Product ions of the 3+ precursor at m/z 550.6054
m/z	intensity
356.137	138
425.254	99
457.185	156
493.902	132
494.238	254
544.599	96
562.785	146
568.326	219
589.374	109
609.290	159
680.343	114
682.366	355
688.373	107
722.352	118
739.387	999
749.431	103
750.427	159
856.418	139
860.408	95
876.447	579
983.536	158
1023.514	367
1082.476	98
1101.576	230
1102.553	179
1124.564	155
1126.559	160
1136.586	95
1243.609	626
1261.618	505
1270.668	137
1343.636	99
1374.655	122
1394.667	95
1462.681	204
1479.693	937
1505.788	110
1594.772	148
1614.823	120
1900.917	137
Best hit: GLSMHTFHGNFFVR (0.99)
Calculated mass: 1648.7933 Da
Error: +0.7 ppm
Matched intensity: 63%
Bond coverage: 8 of 13
Protein's organism: Mus musculus
Precursor neutral mass: 1648.794 Da
Order not fixed by the main ion series: G1-L2, S3-M4, F11-R14
Identified fragments: SMH internal at 356.137 | SMHT internal at 457.185 | y12+++ at 493.902 | precursor-H2O+++ at 544.599 | y9++ at 562.785 | y4 at 568.326 | y5 at 682.366 | y6 at 739.387 | y7 at 876.447 | y8 at 1023.514 | b10 at 1082.476 | y9 at 1124.564 | y10-H2O at 1243.609 | y10 at 1261.618 | y11-H2O at 1374.655 | y12 at 1479.693

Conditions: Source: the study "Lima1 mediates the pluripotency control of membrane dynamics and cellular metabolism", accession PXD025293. Species: Mus musculus. Recorded for this sample: treatment: proximity-dependent biotinylation of Lima1 interactors; extract: anti-biotin antibody enrichment of biotinylated peptides. Proteins were digested with trypsin. The instrument was timsTOF Pro. Where isotope peaks gave a fragment's charge, it was converted to its singly charged m/z.